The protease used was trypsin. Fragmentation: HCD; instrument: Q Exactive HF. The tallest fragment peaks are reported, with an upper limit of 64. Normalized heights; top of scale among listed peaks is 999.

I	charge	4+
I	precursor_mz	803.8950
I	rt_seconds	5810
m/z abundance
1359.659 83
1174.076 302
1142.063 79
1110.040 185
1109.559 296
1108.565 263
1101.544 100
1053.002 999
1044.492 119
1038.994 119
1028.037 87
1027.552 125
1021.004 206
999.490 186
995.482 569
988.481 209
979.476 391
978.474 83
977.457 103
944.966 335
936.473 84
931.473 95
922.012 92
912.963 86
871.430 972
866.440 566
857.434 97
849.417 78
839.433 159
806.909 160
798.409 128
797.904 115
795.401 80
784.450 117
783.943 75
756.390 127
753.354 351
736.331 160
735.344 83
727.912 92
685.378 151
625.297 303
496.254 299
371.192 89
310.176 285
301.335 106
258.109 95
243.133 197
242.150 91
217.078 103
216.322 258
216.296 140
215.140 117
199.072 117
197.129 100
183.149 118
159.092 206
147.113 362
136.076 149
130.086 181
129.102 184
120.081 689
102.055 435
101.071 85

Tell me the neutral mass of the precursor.
A neutral mass of 3211.551 Da follows from (m/z − 1.00728) × 4.

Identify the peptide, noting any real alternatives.
  LRPEM(ox)LQDLRENTEFSELELQEWYK (confidence 0.99)

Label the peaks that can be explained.
147.113: y1
310.176: y2
496.254: y3
625.297: y4
753.354: y5
866.440: y6
995.482: y7
1108.565: y8
999.490: b8
756.390: b12++
806.909: b13++
871.430: b14++
944.966: b15++
988.481: b16++
1053.002: b17++
1174.076: b19++
129.102: y1-H2O
130.086: y1-NH3
735.344: y5-H2O
736.331: y5-NH3
849.417: y6-NH3
797.904: b13-H2O++
979.476: b16-H2O++
1044.492: b17-NH3++
215.140: internal EL-CO
242.150: internal LQ
243.133: internal EL
258.109: internal QE
371.192: internal ELQ
101.071: Imm-Q
102.055: Imm-E
120.081: Imm-F
136.076: Imm-Y
159.092: Imm-W
798.409: b13-H2O++ M+1
1109.559: y8 M+1

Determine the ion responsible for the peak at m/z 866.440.
What appears at m/z 866.440 is y6, namely the last 6 residues (LQEWYK), charge 1+.

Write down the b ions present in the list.
b8, b12, b13, b14, b15, b16, b17 and b19.

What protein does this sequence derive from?
Neuron-specific calcium-binding protein hippocalcin (Hpca, P84075), residues 8 to 32.

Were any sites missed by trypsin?
Missed cleavages: 1; C-terminal to R10.